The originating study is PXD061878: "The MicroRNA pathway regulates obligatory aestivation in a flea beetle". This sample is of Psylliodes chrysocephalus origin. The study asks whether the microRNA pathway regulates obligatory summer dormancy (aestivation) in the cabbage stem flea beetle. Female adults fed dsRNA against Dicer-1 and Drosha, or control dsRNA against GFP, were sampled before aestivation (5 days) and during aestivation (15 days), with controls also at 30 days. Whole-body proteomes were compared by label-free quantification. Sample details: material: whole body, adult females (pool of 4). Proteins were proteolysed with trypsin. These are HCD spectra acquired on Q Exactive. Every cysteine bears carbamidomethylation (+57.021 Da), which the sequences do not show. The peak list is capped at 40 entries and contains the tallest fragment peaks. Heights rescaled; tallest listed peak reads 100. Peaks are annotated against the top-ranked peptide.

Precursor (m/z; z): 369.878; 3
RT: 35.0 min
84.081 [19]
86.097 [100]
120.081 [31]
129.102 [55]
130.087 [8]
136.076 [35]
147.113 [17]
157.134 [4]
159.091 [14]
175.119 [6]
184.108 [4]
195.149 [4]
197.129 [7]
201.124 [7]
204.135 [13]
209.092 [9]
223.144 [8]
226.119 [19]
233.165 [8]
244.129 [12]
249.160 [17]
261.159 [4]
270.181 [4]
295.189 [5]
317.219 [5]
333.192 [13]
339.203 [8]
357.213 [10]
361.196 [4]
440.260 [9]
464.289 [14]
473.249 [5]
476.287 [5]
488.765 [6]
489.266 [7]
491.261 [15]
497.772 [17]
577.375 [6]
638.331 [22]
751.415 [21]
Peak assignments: y(1) = 147.113, y(2) = 333.192, y(4) = 491.261, y(5) = 638.331, y(6) = 751.415, y(7) 2+ = 440.260, y(8) 2+ = 497.772, b(3) = 357.213, y(1)-H2O = 129.102, y(1)-NH3 = 130.087, y(4)-H2O = 473.249, y(8)-H2O 2+ = 488.765, b(3)-H2O = 339.203, a(2) = 201.124, LF-CO internal = 233.165, DK internal = 244.129, LF internal = 261.159, imm(K-NH3) = 84.081, imm(L/I) = 86.097, imm(F) = 120.081, imm(W) = 159.091
Possible peptides: {"LDKLFGTWK": 0.99}
Mods: none | Elemental formula: C54H82N12O13 | Share of listed intensity explained: 70% | Backbone bonds with an ion: 7 of 8 | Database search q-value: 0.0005 | Neutral mass: 1106.612 Da | Residues the ladder does not order: G6-T7